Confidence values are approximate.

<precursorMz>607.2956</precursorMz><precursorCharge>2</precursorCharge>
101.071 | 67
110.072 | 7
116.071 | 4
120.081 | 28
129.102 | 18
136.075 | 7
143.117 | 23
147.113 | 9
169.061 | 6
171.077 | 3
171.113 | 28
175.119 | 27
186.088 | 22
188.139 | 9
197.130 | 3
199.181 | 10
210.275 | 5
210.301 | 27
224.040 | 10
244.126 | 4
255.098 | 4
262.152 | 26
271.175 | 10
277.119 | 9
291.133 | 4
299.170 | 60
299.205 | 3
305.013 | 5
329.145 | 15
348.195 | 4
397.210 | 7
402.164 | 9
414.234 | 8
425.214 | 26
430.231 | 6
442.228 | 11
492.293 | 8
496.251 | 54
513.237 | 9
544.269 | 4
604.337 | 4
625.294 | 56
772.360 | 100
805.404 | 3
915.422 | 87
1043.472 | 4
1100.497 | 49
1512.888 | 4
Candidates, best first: {"LGQE[Methyl]FEAYSR": "90%"}
Modifications: methylation on E4
Calculated mass: 1212.5775 Da
Intensity explained: 81%
Species: Bacillus subtilis
Fragment ions:
mz,ion
101.071,Imm-Q
120.081,Imm-F
136.075,Imm-Y
143.117,a2
171.113,b2
175.119,y1
186.088,GQ internal
262.152,y2
271.175,a3
277.119,FE internal
291.133,E[Methyl]F internal
299.170,b3
329.145,GQE[Methyl] internal
414.234,a4
425.214,y3
442.228,b4
496.251,y4
513.237,y8-H2O++
625.294,y5
772.360,y6
915.422,y7
1043.472,y8
1100.497,y9

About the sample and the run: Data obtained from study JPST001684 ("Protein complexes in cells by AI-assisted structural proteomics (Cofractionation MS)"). Sample: Bacillus subtilis subsp. subtilis str. 168. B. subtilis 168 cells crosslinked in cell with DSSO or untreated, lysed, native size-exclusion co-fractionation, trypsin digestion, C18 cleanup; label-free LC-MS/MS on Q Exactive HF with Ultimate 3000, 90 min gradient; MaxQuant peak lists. Recorded for this sample: strain: 168. The sample was digested using trypsin.